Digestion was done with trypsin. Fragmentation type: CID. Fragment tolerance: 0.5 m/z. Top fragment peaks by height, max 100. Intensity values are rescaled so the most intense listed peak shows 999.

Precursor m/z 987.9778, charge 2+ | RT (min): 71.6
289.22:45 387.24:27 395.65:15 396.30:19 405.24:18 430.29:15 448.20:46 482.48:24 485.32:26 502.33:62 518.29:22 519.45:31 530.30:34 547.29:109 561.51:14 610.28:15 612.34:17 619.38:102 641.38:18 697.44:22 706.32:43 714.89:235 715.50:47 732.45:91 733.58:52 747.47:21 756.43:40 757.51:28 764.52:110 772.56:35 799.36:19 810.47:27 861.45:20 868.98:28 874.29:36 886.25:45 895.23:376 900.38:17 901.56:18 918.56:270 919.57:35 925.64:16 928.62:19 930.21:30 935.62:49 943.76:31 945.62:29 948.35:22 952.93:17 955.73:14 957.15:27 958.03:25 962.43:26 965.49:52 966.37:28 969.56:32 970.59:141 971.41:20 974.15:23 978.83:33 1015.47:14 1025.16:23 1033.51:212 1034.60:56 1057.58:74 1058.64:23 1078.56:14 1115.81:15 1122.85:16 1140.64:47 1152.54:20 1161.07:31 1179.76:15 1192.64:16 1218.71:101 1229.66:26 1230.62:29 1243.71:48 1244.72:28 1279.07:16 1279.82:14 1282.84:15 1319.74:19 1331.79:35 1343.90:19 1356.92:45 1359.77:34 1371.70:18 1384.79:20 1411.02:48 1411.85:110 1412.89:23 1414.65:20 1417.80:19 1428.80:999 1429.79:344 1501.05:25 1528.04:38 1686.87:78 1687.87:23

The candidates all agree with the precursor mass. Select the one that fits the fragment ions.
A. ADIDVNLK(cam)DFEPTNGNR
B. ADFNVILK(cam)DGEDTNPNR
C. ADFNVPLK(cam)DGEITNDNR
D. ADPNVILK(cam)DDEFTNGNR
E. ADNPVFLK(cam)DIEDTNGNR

It's C: ADFNVPLK(cam)DGEITNDNR. Per candidate, the matched b and y ions number 6 for A, 10 for B, 23 for C, 7 for D and 13 for E.

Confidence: 0.90
Annotated peaks: y2 = 289.22, y4 = 518.29, y5 = 619.38, y6 = 732.45, y7 = 861.45, y8 = 918.56, y9 = 1033.51, y10 = 1218.71, y11 = 1331.79, y12 = 1428.80, y12 2+ = 714.89, y13 2+ = 764.52, y15 2+ = 895.23, b4 = 448.20, b5 = 547.29, b7 = 757.51, b9 = 1057.58, b11 = 1243.71, b15 = 1686.87, y3-NH3 = 387.24, y12-NH3 = 1411.85, b4-H2O = 430.29, b5-NH3 = 530.30, a5 = 519.45, y6 iso1 = 733.58, y8 iso1 = 919.57, y9 iso1 = 1034.60, b9 iso1 = 1058.64, b11 iso1 = 1244.72, y12-NH3 iso1 = 1412.89, y12 iso1 = 1429.79, b15 iso1 = 1687.87